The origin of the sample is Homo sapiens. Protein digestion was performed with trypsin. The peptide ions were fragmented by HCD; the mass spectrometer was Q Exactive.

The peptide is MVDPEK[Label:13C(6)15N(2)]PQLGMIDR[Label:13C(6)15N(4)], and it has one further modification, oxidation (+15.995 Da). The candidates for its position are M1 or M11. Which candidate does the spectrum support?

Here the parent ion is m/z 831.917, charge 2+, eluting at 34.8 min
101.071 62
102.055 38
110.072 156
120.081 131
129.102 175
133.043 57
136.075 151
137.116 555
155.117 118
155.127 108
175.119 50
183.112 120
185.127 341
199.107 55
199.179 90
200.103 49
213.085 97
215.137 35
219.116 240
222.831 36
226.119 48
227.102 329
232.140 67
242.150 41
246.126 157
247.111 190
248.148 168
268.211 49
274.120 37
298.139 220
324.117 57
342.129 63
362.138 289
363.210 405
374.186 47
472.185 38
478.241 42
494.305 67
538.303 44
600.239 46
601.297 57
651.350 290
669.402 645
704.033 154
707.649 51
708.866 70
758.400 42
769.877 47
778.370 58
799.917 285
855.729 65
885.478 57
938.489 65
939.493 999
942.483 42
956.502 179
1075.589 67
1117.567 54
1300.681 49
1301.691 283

The site that agrees with b3 at 362.138, y11++ at 651.350 and y8 at 939.493 is M1 and not M11. M[Oxidation]VDPEK[Label:13C(6)15N(2)]PQLGMIDR[Label:13C(6)15N(4)], modified at M1.

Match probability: 0.99
Assignments:
101.071: immonium Q
102.055: immonium E
183.112: b2-CH4SO
185.127: y1
219.116: a2
247.111: b2
298.139: b3-CH4SO
324.117: int. DPE-H2O
342.129: int. DPE
362.138: b3
363.210: int. PEK[Label:13C(6)15N(2)]
538.303: y9++
601.297: y5
651.350: y11++
708.866: y12++
758.400: y13++
799.917: prec-CH4SO++
939.493: y8
1075.589: y9
1301.691: y11